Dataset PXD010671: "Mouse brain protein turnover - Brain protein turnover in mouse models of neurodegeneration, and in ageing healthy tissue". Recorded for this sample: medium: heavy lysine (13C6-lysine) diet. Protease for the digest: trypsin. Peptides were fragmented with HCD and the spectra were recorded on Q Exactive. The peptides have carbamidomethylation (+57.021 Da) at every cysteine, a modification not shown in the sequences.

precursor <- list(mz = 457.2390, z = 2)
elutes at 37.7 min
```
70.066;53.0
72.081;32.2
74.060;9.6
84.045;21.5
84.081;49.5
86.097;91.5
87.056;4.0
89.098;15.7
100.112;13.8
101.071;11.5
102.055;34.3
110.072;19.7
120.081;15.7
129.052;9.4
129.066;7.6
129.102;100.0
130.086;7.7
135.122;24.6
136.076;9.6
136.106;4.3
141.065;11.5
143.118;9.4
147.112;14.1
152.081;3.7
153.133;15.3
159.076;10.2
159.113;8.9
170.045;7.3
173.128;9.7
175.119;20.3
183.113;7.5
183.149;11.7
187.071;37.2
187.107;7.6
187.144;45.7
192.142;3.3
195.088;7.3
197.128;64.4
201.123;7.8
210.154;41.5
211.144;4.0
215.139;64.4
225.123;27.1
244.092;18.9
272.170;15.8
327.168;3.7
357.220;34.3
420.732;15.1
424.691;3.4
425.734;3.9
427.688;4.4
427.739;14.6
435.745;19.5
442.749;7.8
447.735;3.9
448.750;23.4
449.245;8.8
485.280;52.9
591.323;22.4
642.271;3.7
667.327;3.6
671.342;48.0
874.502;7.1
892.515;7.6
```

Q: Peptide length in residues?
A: Number of residues: 9.

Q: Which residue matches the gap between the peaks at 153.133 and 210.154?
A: The residue mass of glycine (G) is 57.021, which matches the gap of 57.021.

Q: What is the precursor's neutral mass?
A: With 1.00728 as the proton mass, (m/z − 1.00728) × 2 = 912.463 Da.

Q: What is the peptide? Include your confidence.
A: ELGEGAFGK[Label:13C(6)]
P(correct): 0.99

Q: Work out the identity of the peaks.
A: 153.13 = y1, 210.15 = y2, 357.22 = y3, 485.28 = y5, 671.34 = y7, 135.12 = y1-H2O, 136.11 = y1-NH3, 192.14 = y2-H2O, 327.17 = y7-H2O^2, 225.12 = b2-H2O, 102.06 = a1, 215.14 = a2, 244.09 = int(GEG), 84.05 = imm E-H2O, 86.10 = imm L/I, 120.08 = imm F

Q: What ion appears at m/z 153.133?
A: The peak at m/z 153.133 comes from y1, that is, the last residue (K), charge 1+.

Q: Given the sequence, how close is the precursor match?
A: The expected m/z is 457.2397, making the error -1.5 ppm.

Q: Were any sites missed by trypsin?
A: No.

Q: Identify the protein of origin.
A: High affinity nerve growth factor receptor (Ntrk1, Q3UFB7), residues 518 to 526; it is shared, with other genes numbering 2.